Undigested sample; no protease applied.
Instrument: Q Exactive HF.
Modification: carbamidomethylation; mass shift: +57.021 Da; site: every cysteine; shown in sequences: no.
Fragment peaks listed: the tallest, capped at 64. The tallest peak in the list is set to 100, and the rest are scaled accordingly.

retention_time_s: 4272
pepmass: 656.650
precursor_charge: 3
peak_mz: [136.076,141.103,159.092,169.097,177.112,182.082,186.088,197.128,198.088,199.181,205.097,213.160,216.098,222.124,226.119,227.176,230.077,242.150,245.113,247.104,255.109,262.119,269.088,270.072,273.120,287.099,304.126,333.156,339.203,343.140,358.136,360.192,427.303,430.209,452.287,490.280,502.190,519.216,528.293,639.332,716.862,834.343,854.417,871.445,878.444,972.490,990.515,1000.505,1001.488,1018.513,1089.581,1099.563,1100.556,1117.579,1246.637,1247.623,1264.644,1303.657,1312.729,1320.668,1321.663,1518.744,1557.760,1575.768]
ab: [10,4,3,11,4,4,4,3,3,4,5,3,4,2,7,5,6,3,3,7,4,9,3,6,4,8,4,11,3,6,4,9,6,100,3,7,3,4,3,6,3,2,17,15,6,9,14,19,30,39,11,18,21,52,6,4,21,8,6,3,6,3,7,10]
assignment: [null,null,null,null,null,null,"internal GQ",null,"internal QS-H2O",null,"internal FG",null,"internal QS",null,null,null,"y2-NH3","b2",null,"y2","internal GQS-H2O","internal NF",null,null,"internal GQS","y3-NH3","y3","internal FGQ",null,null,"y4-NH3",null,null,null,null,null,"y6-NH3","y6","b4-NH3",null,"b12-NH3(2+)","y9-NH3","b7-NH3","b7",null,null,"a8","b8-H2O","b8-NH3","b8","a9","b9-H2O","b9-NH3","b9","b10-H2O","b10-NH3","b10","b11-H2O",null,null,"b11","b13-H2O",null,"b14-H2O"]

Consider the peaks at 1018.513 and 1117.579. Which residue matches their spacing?
A gap of 99.066 fits valine (V), residue mass 99.068.

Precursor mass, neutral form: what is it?
It is 1966.928 Da, since (m/z − 1.00728) × 3 gives that value.

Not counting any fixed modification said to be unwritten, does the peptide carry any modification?
None to report.

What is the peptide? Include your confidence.
QIFRPDNFVFGQSGAGNN
How sure: confident, 99%
Could also be: none close

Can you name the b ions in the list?
b2, b7, b8, b9, b10 and b11.

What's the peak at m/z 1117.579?
For m/z 1117.579, the assignment is b9: the first 9 residues (QIFRPDNFV), charge 1+.

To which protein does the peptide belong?
Tubulin beta-4A chain (TUBB4A, P04350), residues 83 to 100 (not unique: other genes encoding it, 4).

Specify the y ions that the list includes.
y2, y3 and y6.